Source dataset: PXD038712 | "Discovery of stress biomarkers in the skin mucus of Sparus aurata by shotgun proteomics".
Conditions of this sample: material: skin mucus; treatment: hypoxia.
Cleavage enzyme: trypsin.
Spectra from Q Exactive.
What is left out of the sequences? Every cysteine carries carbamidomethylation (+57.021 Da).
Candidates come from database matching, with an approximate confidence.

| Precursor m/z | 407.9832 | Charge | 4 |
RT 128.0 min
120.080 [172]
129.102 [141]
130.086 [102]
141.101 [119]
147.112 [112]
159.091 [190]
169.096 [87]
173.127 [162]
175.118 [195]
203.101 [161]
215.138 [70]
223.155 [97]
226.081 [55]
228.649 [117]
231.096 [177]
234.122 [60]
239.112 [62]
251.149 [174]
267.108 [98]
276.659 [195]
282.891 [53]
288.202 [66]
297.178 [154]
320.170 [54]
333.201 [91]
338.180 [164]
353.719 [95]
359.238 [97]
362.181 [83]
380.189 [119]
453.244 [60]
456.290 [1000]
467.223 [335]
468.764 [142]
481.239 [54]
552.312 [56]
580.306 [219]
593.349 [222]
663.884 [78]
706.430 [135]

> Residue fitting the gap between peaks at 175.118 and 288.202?
The match is leucine or isoleucine (L/I): gap 113.084, residue mass 113.084.

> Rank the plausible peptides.
SLHELLTELHPALR
Conf.: confident, 99%

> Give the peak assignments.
{"141.101": "int. PA-CO", "169.096": "int. PA", "173.127": "a2", "175.118": "y1", "203.101": "int. TE-CO", "215.138": "int. LT", "223.155": "int. LH-CO", "228.649": "y4²⁺", "231.096": "int. TE", "239.112": "int. HE-CO", "251.149": "int. LH", "267.108": "int. HE", "288.202": "y2", "297.178": "y5²⁺", "320.170": "b3-H2O", "338.180": "b3", "353.719": "y6²⁺", "359.238": "y3", "362.181": "int. LHE-H2O", "380.189": "int. LHE", "456.290": "y4", "467.223": "b4", "468.764": "y8²⁺", "481.239": "int. TELH", "552.312": "a5", "580.306": "b5", "593.349": "y5", "706.430": "y6"}

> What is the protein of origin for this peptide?
NACHT, LRR and PYD domains-containing protein 5-like (LOC115590254, A0A671TP04), residues 275 to 288.

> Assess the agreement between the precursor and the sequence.
The calculated m/z comes out at 407.9834, for an error of -0.5 ppm.

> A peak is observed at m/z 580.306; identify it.
m/z 580.306: b5, the first 5 residues (SLHEL), charge 1+.